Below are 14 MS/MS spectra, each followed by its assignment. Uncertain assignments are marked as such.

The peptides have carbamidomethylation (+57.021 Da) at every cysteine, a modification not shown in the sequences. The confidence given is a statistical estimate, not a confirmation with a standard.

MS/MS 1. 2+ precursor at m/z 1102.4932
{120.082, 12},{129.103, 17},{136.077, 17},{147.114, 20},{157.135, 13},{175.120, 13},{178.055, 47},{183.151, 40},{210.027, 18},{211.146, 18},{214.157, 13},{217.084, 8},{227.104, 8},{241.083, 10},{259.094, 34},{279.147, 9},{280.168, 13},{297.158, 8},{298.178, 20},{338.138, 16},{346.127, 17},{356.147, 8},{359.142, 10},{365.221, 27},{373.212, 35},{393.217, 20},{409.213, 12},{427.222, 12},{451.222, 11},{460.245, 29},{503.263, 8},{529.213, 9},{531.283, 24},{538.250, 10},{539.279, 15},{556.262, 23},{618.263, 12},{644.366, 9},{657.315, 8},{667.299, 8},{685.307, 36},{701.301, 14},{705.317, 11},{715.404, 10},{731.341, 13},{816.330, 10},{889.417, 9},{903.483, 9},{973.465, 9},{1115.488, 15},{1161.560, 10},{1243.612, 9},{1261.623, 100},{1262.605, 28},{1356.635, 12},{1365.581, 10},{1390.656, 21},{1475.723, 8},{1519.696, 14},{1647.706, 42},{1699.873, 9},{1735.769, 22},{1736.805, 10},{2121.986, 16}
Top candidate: EEPLSEEEPCTSTAIASPEK - highly likely, 90%
Peak labels: y1 (147.114), y3 (373.212), y4 (460.245), y5 (531.283), y6 (644.366), y7 (715.404), y9 (903.483), y12 (1261.623), y13 (1390.656), y14 (1519.696), y16 (1735.769), y18 2+ (973.465), b2 (259.094), b3 (356.147), b5 (556.262), b6 (685.307), y1-H2O (129.103), y12-H2O (1243.612), b2-H2O (241.083), b3-H2O (338.138), b4-H2O (451.222), b5-H2O (538.250), b6-H2O (667.299), a6 (657.315), int. PL-CO (183.151), int. PL (211.146), int. SE (217.084), int. EP (227.104), int. PLS-H2O (280.168), int. PLS (298.178), int. SEE (346.127), int. PCT (359.142), int. EPLS (427.222), int. PCTSTA (618.263)

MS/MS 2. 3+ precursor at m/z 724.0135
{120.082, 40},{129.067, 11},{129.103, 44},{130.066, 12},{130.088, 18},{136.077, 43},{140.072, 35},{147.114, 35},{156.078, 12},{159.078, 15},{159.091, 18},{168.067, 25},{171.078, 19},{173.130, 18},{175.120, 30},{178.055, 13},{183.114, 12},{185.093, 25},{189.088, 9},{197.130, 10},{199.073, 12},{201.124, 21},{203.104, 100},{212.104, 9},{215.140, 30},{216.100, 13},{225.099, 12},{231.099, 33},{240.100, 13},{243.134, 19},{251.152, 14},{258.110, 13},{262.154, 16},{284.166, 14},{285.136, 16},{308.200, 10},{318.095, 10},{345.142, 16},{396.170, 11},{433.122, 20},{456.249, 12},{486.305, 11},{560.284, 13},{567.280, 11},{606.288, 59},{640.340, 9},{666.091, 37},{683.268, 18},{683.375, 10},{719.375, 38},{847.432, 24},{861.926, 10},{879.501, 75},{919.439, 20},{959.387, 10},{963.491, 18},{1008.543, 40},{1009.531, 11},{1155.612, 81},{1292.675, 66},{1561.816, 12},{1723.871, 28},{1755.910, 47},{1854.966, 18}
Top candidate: LESAIHSPMNDQQISQESR - highly likely, 90%
Peak labels: y1 (175.120), y2 (262.154), y5 (606.288), y6 (719.375), y7 (847.432), b2 (243.134), a2 (215.140)

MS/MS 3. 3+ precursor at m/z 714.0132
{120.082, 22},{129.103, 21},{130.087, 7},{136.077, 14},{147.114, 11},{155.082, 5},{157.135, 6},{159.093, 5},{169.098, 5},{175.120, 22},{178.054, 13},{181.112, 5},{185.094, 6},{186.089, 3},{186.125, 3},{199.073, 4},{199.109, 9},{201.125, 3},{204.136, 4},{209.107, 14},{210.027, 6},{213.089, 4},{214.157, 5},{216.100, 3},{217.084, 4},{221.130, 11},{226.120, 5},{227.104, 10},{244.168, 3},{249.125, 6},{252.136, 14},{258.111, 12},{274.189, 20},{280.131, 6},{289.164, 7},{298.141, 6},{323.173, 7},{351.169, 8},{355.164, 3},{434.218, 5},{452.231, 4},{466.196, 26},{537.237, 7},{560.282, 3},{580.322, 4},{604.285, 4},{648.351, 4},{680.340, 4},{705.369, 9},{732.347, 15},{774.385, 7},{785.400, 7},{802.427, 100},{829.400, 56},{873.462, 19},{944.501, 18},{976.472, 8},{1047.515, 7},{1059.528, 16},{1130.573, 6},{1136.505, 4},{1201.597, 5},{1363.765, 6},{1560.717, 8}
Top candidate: HAGSVKPEASEAFPGAWENR - almost certain, 99%
Peak labels: y1 (175.120), y2 (289.164), y4 (604.285), y6 (732.347), y7 (829.400), y8 (976.472), y9 (1047.515), y14 (1560.717), b2 (209.107), b5 (452.231), b6 (580.322), b5-H2O (434.218), a2 (181.112), int. AGS (216.100), int. PGA (226.120), int. PEA-H2O (280.131), int. PEA (298.141), immonium F (120.082), immonium W (159.093)

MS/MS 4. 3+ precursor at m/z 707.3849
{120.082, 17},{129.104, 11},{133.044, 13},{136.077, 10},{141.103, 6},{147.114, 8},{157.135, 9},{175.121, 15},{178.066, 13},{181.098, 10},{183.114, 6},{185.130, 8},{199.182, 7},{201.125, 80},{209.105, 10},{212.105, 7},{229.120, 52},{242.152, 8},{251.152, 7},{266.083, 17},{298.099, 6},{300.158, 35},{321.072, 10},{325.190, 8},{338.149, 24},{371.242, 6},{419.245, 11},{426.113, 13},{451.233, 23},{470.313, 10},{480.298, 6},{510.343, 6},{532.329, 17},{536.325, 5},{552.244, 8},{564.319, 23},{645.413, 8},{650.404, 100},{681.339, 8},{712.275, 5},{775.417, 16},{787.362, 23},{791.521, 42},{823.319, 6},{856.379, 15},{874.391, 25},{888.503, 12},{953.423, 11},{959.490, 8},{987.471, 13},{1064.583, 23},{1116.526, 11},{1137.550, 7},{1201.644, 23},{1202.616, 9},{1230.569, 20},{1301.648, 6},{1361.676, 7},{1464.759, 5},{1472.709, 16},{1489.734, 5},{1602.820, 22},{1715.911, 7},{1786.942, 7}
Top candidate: IREESGDSLENVPALHLLK - highly likely, 90%
Peak labels: y1 (147.114), y4 (510.343), y7 (791.521), b7 (787.362), b8 (874.391), b9 (987.471), b10 (1116.526), b11 (1230.569), y1-H2O (129.104), b8-H2O (856.379), a3 (371.242), a9 (959.490)

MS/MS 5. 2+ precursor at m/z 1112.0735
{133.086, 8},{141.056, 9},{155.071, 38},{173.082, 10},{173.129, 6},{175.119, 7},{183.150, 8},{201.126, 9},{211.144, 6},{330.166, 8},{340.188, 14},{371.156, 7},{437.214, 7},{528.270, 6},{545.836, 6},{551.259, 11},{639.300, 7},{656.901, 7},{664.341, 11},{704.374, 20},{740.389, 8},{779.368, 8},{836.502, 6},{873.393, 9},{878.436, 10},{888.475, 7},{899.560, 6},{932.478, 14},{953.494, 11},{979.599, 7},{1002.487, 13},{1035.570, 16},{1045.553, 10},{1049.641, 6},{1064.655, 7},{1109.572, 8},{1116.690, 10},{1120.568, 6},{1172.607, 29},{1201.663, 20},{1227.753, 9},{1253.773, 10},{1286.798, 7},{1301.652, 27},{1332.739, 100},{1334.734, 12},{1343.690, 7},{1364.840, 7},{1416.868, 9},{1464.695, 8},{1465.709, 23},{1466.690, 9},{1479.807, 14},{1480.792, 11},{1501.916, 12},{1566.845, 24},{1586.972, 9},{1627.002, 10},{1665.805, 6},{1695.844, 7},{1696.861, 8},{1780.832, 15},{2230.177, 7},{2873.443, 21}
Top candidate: TDTPIESFPTVFAISWGQVK - highly likely, 90%
Peak labels: y6 (704.374), y9 (1035.570), y12 (1332.739), y13 (1479.807), y14 (1566.845), y17 2+ (953.494), b5 (528.270), b6-H2O (639.300), b8-H2O (873.393), int. IES (330.166), int. PIE (340.188)

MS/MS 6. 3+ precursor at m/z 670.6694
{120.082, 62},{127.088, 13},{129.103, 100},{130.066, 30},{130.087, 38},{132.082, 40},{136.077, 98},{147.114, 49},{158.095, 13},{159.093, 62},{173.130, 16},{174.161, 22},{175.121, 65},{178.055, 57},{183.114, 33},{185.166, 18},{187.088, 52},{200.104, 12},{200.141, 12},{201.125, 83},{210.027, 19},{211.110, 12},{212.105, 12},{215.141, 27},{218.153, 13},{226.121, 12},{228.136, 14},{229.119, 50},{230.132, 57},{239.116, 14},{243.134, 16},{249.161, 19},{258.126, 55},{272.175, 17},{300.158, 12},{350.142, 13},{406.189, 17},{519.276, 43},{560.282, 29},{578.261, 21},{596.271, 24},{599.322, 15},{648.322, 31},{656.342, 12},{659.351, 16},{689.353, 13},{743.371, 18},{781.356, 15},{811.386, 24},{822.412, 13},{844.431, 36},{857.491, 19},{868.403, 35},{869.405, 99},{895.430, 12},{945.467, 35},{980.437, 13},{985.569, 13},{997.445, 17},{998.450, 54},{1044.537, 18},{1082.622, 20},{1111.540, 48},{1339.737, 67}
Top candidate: QPRPEESAAVHGGVFWSR - highly likely, 90%
Peak labels: y1 (175.121), y8 (945.467), y9 (1044.537), b2 (226.121), b8 (895.430), y1-NH3 (158.095), y4-NH3 (578.261), immonium F (120.082), immonium W (159.093)

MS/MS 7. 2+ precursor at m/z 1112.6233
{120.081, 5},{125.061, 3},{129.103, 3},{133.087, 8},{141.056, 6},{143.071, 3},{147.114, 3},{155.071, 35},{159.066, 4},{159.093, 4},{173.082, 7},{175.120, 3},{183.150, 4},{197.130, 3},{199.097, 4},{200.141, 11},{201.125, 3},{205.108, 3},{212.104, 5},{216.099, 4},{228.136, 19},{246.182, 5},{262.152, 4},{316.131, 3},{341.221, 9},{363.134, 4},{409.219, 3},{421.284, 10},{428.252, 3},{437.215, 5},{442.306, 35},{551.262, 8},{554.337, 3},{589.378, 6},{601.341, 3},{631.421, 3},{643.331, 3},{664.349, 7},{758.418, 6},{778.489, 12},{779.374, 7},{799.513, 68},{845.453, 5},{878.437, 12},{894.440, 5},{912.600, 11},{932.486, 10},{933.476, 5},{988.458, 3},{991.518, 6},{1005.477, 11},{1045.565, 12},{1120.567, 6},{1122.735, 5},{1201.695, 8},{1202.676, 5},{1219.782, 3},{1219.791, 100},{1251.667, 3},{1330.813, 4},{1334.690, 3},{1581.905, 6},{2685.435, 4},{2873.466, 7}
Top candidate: NILSSQSM(+15.99)QPPIIPLFPVVK - almost certain, 99%
Peak labels: y1 (147.114), y2 (246.182), y4 (442.306), y5 (589.378), y7 (799.513), y8 (912.600), y10 (1122.735), y11 (1219.782), y14 (1581.905), b2 (228.136), b3 (341.221), b4 (428.252), b9 (1005.477), y1-H2O (129.103), y12-NH3 (1330.813), b9-NH3 (988.458), a2 (200.141), int. QSM(+15.99) (363.134), int. PPII (421.284), int. PLFPV (554.337), int. PPIIPL (631.421), immonium F (120.081)

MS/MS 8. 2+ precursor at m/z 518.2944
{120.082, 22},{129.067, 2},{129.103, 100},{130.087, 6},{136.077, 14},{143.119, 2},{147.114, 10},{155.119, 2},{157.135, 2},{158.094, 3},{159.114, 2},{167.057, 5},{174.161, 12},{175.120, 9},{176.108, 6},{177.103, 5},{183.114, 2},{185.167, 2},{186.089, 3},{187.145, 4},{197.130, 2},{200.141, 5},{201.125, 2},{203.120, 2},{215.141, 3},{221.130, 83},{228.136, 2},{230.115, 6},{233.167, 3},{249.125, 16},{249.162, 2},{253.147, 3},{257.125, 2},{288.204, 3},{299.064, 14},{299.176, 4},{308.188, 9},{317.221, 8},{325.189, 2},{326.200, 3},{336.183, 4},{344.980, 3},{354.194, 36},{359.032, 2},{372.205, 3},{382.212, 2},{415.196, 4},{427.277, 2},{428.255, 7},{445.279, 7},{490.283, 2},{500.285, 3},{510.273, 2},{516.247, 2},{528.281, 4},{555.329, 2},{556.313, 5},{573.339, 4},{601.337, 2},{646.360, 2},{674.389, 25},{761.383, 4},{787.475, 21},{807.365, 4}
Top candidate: TFITQQGIK - almost certain, 99%
Peak labels: y1 (147.114), y3 (317.221), y4 (445.279), y5 (573.339), y6 (674.389), y7 (787.475), b2 (249.125), y1-H2O (129.103), y1-NH3 (130.087), y4-NH3 (428.255), y5-NH3 (556.313), a2 (221.130), int. QGI (299.176), int. TQQG (415.196), immonium F (120.082)

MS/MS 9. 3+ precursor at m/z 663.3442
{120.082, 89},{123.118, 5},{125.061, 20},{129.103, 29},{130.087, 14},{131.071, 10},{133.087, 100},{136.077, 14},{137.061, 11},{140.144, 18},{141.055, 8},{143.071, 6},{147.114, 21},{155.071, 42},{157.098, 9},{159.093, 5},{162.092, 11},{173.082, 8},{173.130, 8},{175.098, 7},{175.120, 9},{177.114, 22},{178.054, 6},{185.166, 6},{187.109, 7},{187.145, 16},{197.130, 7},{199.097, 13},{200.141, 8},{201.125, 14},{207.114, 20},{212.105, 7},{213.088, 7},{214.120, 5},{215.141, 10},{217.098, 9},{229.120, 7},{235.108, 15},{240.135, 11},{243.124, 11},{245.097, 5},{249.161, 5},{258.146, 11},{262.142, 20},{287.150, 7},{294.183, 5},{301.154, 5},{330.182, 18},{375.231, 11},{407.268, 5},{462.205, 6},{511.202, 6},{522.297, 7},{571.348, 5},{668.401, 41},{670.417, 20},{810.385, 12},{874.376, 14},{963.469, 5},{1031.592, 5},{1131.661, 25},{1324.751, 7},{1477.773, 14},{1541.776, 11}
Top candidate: FSLVPM(+15.99)EHYSLPPVIDK - almost certain, 99%
Peak labels: y1 (147.114), y2 (262.142), y5 (571.348), y6 (668.401), y9 (1031.592), y13 (1541.776), b2 (235.108), y1-H2O (129.103), y1-NH3 (130.087), y13-CH4SO (1477.773), b2-H2O (217.098), b3-H2O (330.182), a2 (207.114), int. PPV (294.183), int. LPPV (407.268), int. PM(+15.99)EH (511.202), int. PPVID (522.297), immonium F (120.082), immonium Y (136.077)

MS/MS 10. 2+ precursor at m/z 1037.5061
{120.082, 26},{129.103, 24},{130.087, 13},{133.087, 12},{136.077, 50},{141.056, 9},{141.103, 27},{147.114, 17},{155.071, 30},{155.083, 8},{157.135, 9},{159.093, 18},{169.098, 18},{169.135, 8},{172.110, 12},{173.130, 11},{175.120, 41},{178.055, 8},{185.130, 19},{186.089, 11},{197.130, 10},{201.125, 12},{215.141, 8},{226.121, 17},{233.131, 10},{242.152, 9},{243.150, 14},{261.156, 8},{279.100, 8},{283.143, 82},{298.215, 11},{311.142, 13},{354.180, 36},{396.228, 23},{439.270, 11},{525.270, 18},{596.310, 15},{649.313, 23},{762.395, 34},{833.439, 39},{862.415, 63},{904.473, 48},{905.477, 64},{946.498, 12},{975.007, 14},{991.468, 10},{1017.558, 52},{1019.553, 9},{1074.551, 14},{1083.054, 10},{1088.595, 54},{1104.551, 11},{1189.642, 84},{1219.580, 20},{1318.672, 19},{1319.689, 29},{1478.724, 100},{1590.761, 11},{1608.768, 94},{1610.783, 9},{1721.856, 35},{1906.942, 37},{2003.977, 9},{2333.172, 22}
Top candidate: APGQLECETAIAALNSCLR - almost certain, 99%
Peak labels: y1 (175.120), y5 (649.313), y6 (762.395), y7 (833.439), y8 (904.473), y9 (1017.558), y10 (1088.595), y11 (1189.642), y13 (1478.724), b2 (169.098), b3 (226.121), b4 (354.180), b6 (596.310), b16-H2O (1608.768), a2 (141.103), int. PG (155.083), int. AI-CO (157.135), int. AI (185.130), int. GQ (186.089), int. QL (242.152), int. PGQ (283.143), int. PGQL (396.228), int. PGQLE (525.270)

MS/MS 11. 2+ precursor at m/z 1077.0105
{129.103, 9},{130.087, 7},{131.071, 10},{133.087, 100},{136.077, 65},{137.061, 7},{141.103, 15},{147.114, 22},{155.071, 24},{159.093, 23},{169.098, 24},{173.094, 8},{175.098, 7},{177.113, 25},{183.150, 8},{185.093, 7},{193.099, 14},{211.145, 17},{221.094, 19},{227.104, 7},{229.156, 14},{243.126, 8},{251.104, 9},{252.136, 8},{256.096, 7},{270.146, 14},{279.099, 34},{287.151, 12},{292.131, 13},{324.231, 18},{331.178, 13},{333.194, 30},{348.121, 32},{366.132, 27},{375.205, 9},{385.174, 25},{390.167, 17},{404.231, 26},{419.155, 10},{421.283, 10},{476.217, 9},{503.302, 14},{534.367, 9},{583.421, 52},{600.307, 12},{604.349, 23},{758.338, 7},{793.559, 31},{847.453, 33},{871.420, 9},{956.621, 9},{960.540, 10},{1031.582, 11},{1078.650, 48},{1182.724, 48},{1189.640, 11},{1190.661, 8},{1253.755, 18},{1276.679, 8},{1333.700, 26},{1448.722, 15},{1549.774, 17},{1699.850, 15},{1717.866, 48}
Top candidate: unidentified

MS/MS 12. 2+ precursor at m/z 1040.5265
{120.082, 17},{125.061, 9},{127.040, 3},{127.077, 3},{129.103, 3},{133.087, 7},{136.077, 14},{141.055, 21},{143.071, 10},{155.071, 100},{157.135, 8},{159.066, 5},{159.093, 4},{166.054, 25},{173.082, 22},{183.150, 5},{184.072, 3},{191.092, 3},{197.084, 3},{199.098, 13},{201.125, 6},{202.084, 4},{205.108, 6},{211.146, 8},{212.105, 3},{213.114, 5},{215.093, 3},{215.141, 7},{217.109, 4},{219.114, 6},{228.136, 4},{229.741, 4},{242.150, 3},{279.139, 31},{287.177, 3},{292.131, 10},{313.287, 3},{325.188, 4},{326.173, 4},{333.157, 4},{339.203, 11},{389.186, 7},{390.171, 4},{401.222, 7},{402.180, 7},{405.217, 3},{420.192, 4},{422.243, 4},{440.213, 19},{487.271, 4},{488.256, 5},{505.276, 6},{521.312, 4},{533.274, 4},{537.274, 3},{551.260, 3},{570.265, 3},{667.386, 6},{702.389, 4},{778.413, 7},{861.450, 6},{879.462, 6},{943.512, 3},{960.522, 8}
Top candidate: unidentified

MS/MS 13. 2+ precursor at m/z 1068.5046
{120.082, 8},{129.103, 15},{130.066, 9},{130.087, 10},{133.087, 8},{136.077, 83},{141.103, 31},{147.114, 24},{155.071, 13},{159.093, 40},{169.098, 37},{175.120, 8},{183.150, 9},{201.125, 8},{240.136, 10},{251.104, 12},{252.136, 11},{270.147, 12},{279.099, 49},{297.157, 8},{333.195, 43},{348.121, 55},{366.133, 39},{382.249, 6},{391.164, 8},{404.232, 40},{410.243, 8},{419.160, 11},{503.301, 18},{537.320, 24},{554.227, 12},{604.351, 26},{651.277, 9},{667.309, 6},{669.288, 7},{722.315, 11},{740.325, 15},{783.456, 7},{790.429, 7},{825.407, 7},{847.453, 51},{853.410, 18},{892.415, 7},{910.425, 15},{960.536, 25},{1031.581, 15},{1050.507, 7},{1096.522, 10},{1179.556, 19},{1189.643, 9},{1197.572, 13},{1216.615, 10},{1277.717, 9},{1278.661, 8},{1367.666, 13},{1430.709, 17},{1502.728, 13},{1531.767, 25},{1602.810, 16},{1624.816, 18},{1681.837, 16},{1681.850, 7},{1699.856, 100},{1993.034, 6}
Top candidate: no peptide assigned

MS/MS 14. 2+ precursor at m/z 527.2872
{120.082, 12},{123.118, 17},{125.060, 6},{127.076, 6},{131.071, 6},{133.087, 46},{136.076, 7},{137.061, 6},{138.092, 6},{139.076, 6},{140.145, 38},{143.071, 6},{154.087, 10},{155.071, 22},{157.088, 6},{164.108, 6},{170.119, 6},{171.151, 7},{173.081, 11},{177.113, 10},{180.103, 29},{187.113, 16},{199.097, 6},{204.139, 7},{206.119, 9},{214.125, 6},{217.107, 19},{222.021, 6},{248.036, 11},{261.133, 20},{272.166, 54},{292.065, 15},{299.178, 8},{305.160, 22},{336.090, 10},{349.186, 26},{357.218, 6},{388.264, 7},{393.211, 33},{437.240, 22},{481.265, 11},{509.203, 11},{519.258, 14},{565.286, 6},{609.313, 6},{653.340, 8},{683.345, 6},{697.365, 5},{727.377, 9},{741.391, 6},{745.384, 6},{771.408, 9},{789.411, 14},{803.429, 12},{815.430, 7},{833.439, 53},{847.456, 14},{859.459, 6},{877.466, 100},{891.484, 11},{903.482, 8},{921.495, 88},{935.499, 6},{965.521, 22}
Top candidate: unknown

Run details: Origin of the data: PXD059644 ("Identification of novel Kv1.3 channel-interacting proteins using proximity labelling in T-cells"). Sample: Homo sapiens. Proximity-labelling proteomics to find proteins interacting with the Kv1.3 potassium channel in Jurkat T cells. TurboID was fused to the N or C terminus of Kv1.3, or to a C-terminal fusion lacking the PDZ-binding motif, and stably expressed. Biotinylated proteins (streptavidin pull-down) and whole-cell proteomes were compared with untransduced control cells (n=3 per group). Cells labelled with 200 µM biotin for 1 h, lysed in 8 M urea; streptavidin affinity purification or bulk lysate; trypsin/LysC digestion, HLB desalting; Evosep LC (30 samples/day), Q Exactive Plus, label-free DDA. Digestion protease: trypsin. Note that fragments of known charge are reported as if singly charged.